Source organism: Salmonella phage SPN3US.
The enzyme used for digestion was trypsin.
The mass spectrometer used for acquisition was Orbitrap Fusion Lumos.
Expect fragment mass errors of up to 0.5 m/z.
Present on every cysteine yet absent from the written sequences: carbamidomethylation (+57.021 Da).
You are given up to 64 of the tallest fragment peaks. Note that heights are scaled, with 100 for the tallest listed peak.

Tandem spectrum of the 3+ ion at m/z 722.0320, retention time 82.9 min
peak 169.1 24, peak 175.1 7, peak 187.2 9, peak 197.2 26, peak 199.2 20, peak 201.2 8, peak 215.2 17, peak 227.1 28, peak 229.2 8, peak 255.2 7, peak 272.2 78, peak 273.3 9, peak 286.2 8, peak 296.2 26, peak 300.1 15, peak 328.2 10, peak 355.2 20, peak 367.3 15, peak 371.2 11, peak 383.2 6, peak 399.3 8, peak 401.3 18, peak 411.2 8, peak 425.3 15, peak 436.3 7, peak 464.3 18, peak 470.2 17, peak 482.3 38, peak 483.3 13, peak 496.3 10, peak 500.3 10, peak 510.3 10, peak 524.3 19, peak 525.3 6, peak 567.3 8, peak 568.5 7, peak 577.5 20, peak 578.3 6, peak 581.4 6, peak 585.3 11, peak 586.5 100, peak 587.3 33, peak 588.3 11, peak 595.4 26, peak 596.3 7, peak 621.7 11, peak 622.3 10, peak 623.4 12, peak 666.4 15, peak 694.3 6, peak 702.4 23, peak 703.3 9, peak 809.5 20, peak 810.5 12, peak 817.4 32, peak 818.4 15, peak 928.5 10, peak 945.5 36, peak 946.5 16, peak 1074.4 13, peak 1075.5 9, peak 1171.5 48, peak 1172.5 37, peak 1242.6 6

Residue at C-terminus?
R, arginine.

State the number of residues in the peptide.
It has 20 residues.

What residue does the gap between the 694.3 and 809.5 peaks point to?
The two peaks differ by 115.2; this matches aspartate (D), residue mass 115.0.

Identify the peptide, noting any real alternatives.
VDLPVVADIAPEQDDSVEPR
Probability correct: 99%
Alternative assignments: nothing close

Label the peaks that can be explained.
586.5,y10 2+
272.2,y2
1171.5,y10
482.3,y4-H2O
1172.5,y10 13C
945.5,y8
587.3,y5
817.4,y7
595.4,a6
197.2,b2-H2O
702.4,y6
809.5,b8
524.3,b5
401.3,y3
215.2,b2
946.5,y8 13C
666.4,a7
425.3,b4
818.4,y7 13C
300.1,a3
1074.4,y9
810.5,b8 13C
623.4,b6
588.3,y5 13C
621.7,y11 2+
328.2,b3
496.3,a5
500.3,y4
928.5,y8-NH3
187.2,a2
1075.5,y9 13C
703.3,y6 13C
201.2,y3 2+
255.2,y2-NH3
175.1,y1
694.3,b7
1242.6,y11
383.2,y3-H2O
525.3,b5 13C

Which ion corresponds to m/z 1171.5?
mz=1171.5; ion=y10; description=the last 10 residues (PEQDDSVEPR), charge 1+

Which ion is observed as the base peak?
Ion: y10 2+. m/z: 586.5. Corresponds to the last 10 residues (PEQDDSVEPR), charge 2+.

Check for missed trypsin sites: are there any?
It has none.